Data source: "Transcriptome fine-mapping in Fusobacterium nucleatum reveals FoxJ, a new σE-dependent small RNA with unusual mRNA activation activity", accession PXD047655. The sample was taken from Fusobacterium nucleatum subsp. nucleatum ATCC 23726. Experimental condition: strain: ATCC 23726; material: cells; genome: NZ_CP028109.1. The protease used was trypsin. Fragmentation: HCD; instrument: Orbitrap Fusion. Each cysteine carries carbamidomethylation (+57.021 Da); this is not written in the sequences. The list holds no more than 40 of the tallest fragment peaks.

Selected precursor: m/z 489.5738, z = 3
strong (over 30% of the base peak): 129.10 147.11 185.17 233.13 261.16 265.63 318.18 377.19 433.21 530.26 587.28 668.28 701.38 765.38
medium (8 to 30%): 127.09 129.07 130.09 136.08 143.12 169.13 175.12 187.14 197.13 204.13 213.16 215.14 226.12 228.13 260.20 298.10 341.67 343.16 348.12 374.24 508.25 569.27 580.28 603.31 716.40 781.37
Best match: AGEIHCLVGPN(deam)GGGK
Estimated probability: 98%
Modifications: deamidation on N11
Formula: C61H99N19O21S
Theoretical neutral mass: 1465.6984 Da
Precursor error: +0.8 ppm
Matched intensity: 58%
Backbone bonds with an ion: 11 of 14
Protein match: ABC transporter, ATP-binding protein (HMPREF0397_1685, D5REQ0)
Measured neutral mass: 1465.700 Da
Order not fixed by the main ion series: A1-G2, E3-H5
Peaks accounted for: 129.07: b2, 129.10: y1-H2O, 130.09: y1-NH3, 147.11: y1, 185.17: internal LV-CO, 204.13: y2, 213.16: internal LV, 261.16: y3, 265.63: y6++, 298.10: internal HC, 318.18: y4, 433.21: y5, 508.25: b5, 530.26: y6, 587.28: y7, 668.28: b6, 781.37: b7